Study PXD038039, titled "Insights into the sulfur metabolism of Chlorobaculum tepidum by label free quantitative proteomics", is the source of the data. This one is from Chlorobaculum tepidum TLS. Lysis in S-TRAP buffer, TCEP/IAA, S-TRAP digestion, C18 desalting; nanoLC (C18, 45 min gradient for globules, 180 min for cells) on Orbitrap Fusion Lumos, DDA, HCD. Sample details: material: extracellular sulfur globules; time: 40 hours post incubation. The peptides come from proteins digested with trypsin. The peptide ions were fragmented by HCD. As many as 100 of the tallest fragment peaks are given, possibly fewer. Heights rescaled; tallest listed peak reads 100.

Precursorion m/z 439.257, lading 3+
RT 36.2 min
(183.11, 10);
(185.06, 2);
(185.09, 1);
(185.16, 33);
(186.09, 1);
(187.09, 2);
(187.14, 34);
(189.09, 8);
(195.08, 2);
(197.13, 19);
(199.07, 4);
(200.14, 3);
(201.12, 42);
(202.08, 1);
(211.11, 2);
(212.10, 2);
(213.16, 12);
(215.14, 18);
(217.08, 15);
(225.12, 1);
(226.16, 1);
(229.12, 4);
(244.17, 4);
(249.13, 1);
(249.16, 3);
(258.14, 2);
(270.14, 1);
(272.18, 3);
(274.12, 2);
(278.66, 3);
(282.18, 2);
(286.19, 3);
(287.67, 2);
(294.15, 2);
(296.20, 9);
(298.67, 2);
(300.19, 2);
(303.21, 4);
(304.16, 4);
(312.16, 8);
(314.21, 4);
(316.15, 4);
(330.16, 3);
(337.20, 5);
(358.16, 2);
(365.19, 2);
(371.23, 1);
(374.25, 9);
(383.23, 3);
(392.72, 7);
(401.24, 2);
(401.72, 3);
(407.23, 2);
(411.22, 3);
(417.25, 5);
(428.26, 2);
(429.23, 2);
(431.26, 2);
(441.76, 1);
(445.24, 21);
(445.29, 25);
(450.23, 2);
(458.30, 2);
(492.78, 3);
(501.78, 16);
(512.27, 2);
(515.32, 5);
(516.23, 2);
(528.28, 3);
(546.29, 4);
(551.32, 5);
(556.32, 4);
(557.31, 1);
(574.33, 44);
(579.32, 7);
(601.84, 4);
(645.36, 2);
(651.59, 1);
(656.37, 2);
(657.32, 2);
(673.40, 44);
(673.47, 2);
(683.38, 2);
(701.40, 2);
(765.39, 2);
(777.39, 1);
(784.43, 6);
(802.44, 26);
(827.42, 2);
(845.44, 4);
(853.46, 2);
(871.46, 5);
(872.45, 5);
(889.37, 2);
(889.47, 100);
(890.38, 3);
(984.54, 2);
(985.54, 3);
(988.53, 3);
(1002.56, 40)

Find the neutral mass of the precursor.
Subtract 1.00728 from the m/z and multiply the result by 3: 1314.749 Da.

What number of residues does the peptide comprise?
12 residues in total.

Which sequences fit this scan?
ITVLSEVEAAKR
Probability correct: 99%

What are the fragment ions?
889.47 [y8], 673.40 [y6], 574.33 [y5], 201.12 [int TV], 1002.56 [y9], 187.14 [a2], 185.16 [int VL-CO], 802.44 [y7], 445.29 [y4], 445.24 [y8++], 197.13 [b2-H2O], 215.14 [b2], 501.78 [y9++], 217.08 [int SE], 213.16 [int VL], 183.11 [int TV-H2O], 374.25 [y3], 296.20 [b3-H2O], 312.16 [int LSE-H2O], 189.09 [int SE-CO], 392.72 [y7-H2O++], 784.43 [y7-H2O], 551.32 [y10++], 337.20 [y6++], 872.45 [y8-NH3], 303.21 [y2], 316.15 [int SEV], 601.84 [y11++], 199.07 [int SE-H2O], 229.12 [int EV], 556.32 [y5-H2O], 314.21 [b3], 200.14 [int AK], 330.16 [int LSE], 278.66 [y5-H2O++], 492.78 [y9-H2O++], 985.54 [y9-NH3], 401.72 [y7++], 286.19 [y2-NH3], 282.18 [int VLS-H2O], 984.54 [y9-H2O], 429.23 [int VLSE], 656.37 [y6-NH3], 300.19 [int VLS], 401.24 [int TVLS], 287.67 [y5++], 211.11 [int EV-H2O], 428.26 [y4-NH3], 557.31 [y5-NH3]

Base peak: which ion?
m/z 889.47 is assigned as y8, that is, the last 8 residues (SEVEAAKR), charge 1+.

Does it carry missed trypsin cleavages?
The count is 1, after K11.

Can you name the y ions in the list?
y2, y3, y4, y5, y6, y7, y8, y9, y10 and y11.